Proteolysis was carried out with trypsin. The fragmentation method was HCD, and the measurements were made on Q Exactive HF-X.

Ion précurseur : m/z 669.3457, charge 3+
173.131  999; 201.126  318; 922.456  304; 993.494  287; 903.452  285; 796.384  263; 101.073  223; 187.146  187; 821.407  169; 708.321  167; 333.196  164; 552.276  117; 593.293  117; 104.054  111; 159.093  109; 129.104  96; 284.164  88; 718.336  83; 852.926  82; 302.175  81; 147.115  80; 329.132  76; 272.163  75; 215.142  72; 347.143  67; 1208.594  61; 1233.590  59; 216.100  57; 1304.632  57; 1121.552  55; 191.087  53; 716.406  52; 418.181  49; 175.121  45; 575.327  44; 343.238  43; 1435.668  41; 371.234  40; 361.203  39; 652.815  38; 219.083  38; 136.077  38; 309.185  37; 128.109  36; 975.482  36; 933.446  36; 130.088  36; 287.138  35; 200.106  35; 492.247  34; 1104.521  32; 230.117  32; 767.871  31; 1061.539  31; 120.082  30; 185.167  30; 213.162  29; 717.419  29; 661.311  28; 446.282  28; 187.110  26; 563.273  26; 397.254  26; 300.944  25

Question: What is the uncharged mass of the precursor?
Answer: Subtract 1.00728 from the m/z and multiply the result by 3: 2005.015 Da.

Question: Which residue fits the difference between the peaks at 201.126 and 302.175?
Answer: Peak-to-peak difference 101.049; matches threonine (T), residue mass 101.048.

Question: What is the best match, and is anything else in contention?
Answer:
  TVTIGVMAGDKNEDEIWK (prob. 99%)

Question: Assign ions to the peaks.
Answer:
* 104.054 = imm M
* 129.104 = y1-H2O
* 130.088 = y1-NH3
* 147.115 = y1
* 159.093 = imm W
* 173.131 = a2
* 187.146 = TI-CO internal
* 201.126 = b2
* 215.142 = TI internal
* 272.163 = TIG internal
* 284.164 = b3-H2O
* 302.175 = b3
* 333.196 = y2
* 371.234 = VTIG internal
* 446.282 = y3
* 575.327 = y4
* 652.815 = y11^2
* 718.336 = y12^2
* 767.871 = y13^2
* 796.384 = y14^2
* 852.926 = y15^2
* 903.452 = y16^2
* 933.446 = y7
* 1061.539 = y8
* 1233.590 = y10
* 1304.632 = y11
* 1435.668 = y12
Likely also present: MSQATLDTMWR [z=2] - y1 175.121, b2 219.083, b3 347.143, y2 361.203, b4 418.181, y3 492.247, y4 593.293, y5 708.321, y6 821.407, y7 922.456, y8 993.494, y9 1121.552, y10 1208.594